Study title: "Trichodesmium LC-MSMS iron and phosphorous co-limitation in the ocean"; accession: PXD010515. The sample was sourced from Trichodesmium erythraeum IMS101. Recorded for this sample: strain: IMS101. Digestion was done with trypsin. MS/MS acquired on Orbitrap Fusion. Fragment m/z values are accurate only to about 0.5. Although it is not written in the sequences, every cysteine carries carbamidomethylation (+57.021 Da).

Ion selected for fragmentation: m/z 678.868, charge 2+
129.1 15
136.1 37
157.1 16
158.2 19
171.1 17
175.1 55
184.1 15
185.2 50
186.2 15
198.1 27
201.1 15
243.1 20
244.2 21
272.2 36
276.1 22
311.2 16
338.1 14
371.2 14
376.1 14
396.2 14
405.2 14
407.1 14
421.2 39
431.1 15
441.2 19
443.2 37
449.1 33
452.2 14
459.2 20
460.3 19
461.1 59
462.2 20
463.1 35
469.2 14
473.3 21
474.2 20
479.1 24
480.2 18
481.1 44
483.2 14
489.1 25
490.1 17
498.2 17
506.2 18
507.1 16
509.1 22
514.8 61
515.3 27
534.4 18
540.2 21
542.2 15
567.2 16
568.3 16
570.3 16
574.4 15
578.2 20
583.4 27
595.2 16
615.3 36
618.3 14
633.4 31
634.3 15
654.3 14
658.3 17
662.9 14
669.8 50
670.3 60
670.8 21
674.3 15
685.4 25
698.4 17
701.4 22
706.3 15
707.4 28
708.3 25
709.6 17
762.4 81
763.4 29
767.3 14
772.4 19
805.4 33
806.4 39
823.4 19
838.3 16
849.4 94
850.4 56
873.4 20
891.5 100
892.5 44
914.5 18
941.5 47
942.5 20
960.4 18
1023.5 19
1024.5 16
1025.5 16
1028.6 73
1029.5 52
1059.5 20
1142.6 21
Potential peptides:
1. QSLHEEVIFVR | firm
Modified residues: none | Molecular formula: C61H97N17O18 | Calculated monoisotopic mass: 1355.7197 Da | Bond coverage: 8 of 10 | Protein: DNA topoisomerase (ATP-hydrolyzing) (Tery_3961, Q10XN8) | Position in protein: 242-252 | Taxon: Trichodesmium erythraeum | Neutral mass: 1355.721 Da | Stretches of unproven order: S2-L3, F9-V10
What each peak is: [(175.1, "y1"), (421.2, "y3"), (534.4, "y4"), (633.4, "y5"), (762.4, "y6"), (891.5, "y7"), (1028.6, "y8"), (514.8, "y8(2+)"), (615.3, "y10(2+)"), (823.4, "b7"), (157.1, "y1-H2O"), (198.1, "b2-H2O"), (311.2, "b3-H2O"), (449.1, "b4-NH3"), (578.2, "b5-NH3"), (706.3, "b6-H2O"), (805.4, "b7-H2O"), (669.8, "precursor-H2O(2+)"), (634.3, "y5+i"), (763.4, "y6+i"), (892.5, "y7+i"), (1029.5, "y8+i")]